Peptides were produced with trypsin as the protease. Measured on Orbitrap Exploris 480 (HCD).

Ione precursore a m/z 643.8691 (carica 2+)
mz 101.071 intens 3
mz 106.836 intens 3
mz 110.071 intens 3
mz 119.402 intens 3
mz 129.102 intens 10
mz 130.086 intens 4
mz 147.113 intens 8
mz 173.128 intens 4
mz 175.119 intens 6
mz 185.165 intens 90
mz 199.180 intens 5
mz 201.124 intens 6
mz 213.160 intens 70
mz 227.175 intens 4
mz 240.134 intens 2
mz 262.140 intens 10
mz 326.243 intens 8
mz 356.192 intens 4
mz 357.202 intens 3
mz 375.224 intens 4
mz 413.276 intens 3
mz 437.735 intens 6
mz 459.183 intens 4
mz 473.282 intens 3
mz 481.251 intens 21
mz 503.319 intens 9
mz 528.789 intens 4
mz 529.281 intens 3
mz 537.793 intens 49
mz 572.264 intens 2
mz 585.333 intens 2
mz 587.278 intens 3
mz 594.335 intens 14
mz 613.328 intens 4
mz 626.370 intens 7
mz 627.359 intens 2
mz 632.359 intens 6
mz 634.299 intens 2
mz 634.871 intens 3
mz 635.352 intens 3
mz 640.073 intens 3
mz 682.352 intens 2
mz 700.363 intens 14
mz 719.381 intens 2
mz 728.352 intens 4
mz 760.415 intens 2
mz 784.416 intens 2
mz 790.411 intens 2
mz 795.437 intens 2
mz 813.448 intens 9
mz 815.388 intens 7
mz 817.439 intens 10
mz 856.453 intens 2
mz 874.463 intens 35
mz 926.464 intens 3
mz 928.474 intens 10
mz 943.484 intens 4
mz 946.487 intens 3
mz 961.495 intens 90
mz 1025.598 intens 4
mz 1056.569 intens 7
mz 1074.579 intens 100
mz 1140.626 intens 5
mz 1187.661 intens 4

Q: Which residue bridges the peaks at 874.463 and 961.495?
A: The residue matching the gap of 87.032 is serine (S), residue mass 87.032.

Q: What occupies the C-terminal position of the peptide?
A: Lysine, written K.

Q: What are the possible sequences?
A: VILSGGQEKIDK - 99%

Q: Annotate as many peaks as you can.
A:
147.113 y1 +K
262.140 y2 +D
375.224 y3 +I
503.319 y4 +K
632.359 y5 +E
760.415 y6 +Q
817.439 y7 +G
874.463 y8 +G
437.735 y8(2+)
961.495 y9 +S
481.251 y9(2+)
1074.579 y10 +L
537.793 y10(2+)
1187.661 y11 +I
594.335 y11(2+)
213.160 b2 +VI
326.243 b3 +L
413.276 b4 +S
784.416 b8
1025.598 b10 +KI
1140.626 b11 +D
129.102 y1-H2O
130.086 y1-NH3
856.453 y8-H2O
943.484 y9-H2O
1056.569 y10-H2O
528.789 y10-H2O(2+)
529.281 y10-NH3(2+)
585.333 y11-H2O(2+)
185.165 a2
635.352 p-NH3(2+)
173.128 LS-CO internal
199.180 IL-CO internal
201.124 LS internal
227.175 IL internal
101.071 imm(Q)

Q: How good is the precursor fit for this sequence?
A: Expected m/z 643.8694; deviation -0.4 ppm.

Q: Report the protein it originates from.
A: Carboxyl transferase (Amuc_0201, B2UM96), residues 18 to 29.